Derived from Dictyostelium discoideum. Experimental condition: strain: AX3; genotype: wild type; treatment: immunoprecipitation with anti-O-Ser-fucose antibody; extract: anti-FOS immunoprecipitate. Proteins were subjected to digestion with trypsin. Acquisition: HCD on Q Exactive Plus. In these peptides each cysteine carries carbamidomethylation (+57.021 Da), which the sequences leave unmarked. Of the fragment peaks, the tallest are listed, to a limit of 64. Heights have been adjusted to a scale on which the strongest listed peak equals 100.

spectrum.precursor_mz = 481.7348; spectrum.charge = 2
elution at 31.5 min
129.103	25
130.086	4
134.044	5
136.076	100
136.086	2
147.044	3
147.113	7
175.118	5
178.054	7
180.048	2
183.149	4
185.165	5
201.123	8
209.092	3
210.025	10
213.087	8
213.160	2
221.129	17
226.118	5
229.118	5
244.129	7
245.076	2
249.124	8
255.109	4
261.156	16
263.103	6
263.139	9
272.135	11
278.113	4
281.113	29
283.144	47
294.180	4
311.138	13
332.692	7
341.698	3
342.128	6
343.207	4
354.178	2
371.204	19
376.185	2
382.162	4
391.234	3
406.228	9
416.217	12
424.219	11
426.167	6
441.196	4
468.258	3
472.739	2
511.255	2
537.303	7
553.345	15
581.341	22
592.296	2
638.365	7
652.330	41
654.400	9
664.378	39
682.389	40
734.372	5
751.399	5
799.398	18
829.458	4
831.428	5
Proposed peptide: YFDLYNK (confidence 0.99)
Monoisotopic mass: 961.4545 Da | Intensity explained: 43% | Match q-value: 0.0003 | Observed mass: 961.455 Da | Stretches of unproven order: none
Annotation: 136.076: immonium Y; 283.144: a2; 652.330: y5; 129.103: y1-H2O; 799.398: y6; 261.156: y2; 311.138: b2; 424.219: y3; 537.303: y4; 244.129: y2-NH3; 147.113: y1; 426.167: b3; 130.086: y1-NH3; 376.185: int. FDL
Probably co-isolated: RDVPITFD (2+, m/z 481.75): 134.044: y1; 272.135: b2; 281.113: y2; 371.204: b3; 382.162: y3; 468.258: b4; 581.341: b5; 592.296: y5; 682.389: b6; 829.458: b7